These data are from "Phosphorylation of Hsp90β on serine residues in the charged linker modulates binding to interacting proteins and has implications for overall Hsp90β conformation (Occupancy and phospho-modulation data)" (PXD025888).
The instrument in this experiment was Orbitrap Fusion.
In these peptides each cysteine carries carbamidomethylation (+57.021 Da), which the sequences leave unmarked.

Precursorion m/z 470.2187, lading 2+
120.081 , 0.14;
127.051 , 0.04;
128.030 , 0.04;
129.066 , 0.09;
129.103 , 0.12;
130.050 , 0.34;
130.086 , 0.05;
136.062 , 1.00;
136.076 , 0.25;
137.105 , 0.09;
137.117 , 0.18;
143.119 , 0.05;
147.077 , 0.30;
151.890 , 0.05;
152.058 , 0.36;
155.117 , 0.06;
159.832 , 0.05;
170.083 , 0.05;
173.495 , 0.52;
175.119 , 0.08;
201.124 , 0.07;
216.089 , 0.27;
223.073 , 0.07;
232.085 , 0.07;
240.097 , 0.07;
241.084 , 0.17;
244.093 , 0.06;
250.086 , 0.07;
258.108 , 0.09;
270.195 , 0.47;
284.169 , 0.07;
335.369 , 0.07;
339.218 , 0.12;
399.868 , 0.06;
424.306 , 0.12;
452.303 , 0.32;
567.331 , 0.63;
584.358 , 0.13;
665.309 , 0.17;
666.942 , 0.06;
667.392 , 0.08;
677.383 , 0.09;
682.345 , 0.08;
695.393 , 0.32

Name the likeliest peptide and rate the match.
- RIS(+79.97)LDQQ (99%)

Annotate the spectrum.
147.08 is y(1), 270.20 is b(2), 665.31 is b(5), 129.07 is y(1)-H2O, 130.05 is y(1)-NH3, 258.11 is y(2)-NH3, 339.22 is b(3)-H3PO4, 452.30 is b(4)-H3PO4, 567.33 is b(5)-H3PO4, 284.17 is b(5)-H3PO4 2+, 695.39 is b(6)-H3PO4